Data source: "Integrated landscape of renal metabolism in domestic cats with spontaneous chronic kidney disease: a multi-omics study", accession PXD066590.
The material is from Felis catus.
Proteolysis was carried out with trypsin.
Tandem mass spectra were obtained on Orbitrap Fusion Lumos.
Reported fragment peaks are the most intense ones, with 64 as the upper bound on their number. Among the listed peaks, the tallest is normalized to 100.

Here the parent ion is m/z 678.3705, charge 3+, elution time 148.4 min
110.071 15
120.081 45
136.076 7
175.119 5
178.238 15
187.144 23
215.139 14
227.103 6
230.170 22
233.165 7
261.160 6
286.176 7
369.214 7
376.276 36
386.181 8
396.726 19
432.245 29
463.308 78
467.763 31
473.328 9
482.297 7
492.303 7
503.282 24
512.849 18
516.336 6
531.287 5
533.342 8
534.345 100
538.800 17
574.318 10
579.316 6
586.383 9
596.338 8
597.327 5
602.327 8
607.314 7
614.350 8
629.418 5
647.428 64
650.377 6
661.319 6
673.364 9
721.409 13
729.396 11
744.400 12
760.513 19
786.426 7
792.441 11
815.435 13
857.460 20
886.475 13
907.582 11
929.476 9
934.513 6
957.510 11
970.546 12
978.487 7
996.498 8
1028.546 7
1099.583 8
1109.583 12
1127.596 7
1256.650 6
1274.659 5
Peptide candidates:
1. [TMT6plex]-YGLSAAAAAAAAAAAAVEQR (very high)
PTMs: a TMT 6/10/11-plex tag on the N-terminus; Bonds covered: 13 of 19; Source protein: Interferon regulatory factor 2 binding protein like (IRF2BPL, A0ABI7XSV7); Residues: 142-161; Organism: Felis catus
Peak labels:
136.076,immonium Y
175.119,y1
230.170,cleaved tag
432.245,b2-H2O
531.287,y4
602.327,y5
650.377,b4
673.364,y6
721.409,b5
744.400,y7
792.441,b6
815.435,y8
886.475,y9
934.513,b8
957.510,y10
1028.546,y11
1099.583,y12